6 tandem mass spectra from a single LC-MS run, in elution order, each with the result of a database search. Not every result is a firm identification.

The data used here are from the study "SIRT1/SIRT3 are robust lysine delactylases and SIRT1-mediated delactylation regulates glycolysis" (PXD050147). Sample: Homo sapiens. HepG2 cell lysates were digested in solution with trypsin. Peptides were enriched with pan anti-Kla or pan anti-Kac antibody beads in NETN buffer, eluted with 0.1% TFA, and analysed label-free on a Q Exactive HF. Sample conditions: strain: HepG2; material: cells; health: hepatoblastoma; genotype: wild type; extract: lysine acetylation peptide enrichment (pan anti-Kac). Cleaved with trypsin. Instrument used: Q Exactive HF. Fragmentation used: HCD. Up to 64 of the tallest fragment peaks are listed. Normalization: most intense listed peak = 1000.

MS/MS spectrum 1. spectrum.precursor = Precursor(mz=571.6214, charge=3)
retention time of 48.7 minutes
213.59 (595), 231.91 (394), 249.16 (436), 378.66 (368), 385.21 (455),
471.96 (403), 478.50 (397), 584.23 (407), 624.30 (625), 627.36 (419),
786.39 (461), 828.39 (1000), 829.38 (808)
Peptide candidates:
1. DKVDK(ac)SAVGFEYQGK, 0.30
2. DK(ac)VDKSAVGFEYQGK, 0.30
The peaks do not settle the modification site.
Fragment assignments for the first candidate:
624.30,y5
828.39,y7 +GF
786.39,b7

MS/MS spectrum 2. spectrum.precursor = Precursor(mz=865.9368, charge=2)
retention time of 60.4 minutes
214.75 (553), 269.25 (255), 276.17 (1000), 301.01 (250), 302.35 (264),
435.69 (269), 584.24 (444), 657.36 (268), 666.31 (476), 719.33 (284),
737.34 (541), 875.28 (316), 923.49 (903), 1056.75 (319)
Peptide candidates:
1. (ac)-AMHNK(ac)AAPPQIPDTR, 0.70
Fragment assignments:
276.17,y2 +TR
923.49,y8
666.31,b5
737.34,b6 +A
719.33,b6-H2O

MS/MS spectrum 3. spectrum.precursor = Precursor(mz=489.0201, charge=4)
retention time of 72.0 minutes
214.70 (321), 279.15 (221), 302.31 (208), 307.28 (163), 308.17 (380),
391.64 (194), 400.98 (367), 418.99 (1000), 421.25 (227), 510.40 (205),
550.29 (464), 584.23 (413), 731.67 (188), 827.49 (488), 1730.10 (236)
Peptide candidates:
1. K(ac)HLEINPDHPIVETLR, 0.90
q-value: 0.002
Residues whose order the peaks leave open: K1-H2, I5-H9, P10-R16
Fragment assignments:
827.49,y7
308.17,b2 +K(ac)H
421.25,b3 +L
550.29,b4 +E

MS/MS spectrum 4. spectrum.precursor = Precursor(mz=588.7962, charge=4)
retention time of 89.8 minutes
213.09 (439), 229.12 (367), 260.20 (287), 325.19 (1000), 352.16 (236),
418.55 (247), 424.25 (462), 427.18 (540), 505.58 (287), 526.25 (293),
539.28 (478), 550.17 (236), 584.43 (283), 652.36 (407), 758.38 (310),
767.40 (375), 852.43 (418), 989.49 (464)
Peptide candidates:
1. (ac)-GPKVDIDAPDVDVHGPDWHLK, 0.70
2. GPK(ac)VDIDAPDVDVHGPDWHLK, 0.20
The peaks do not settle the modification site.
Fragment assignments for the first candidate:
260.20,y2 +LK
852.43,y7
989.49,y8 +H
505.58,y13^3+
325.19,b3 +(ac)-GPK
424.25,b4 +V
539.28,b5 +D
652.36,b6 +I
213.09,internal PD
229.12,internal DI
427.18,internal PDVD
526.25,internal PDVDV

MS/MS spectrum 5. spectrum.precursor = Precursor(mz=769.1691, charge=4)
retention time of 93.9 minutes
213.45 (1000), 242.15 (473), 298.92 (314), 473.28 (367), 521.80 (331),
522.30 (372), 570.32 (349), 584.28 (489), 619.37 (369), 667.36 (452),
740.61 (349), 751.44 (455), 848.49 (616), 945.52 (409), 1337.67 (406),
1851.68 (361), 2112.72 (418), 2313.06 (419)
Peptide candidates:
1. LGAAK(ac)GALHPGC(cam)FAPLHPPPPPPPPPAELK, 0.60
Fragment assignments:
751.44,y7
848.49,y8 +P
945.52,y9 +P
473.28,y9^2+
521.80,y10^2+ +P
570.32,y11^2+ +P
242.15,b3 +LGA
522.30,b6-H2O

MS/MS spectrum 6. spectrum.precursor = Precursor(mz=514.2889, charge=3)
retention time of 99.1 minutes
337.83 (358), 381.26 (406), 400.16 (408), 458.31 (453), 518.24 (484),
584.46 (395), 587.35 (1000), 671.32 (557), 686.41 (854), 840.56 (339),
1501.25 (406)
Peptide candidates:
1. DHFTK(ac)LAVEAVLR, 0.90
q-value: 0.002
Residues whose order the peaks leave open: D1-F3, T4-K5, L6-A7, A10-R13
Fragment assignments:
458.31,y4
587.35,y5 +E
686.41,y6 +V
400.16,b3 +DHF
671.32,b5 +TK(ac)